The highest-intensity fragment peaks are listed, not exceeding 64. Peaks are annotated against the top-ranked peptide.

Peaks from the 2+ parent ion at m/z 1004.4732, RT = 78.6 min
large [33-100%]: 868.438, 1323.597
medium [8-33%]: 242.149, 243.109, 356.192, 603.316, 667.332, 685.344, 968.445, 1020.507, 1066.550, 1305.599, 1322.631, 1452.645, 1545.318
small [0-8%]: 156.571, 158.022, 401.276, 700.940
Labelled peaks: b2 (242.149), y6 (603.316), b6-H2O (667.332), b6 (685.344), y8 (968.445), y11-H2O (1305.599), y11 (1323.597), y12 (1452.645)
Ranking:
#1 IQEGKEPEEFW(diox)NSLGGR 40%

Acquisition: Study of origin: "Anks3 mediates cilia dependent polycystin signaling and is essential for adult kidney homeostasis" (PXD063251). Organism(s): Mus musculus. The sample: strain: Pkd1 flox/flox; Pax8rtTA; TetOCre; material: primary kidney cell culture; extract: anti-Anks3 immunoprecipitate, 75 kDa gel band. Proteolysis was carried out with trypsin. The experiment used Q Exactive Plus as its mass spectrometer.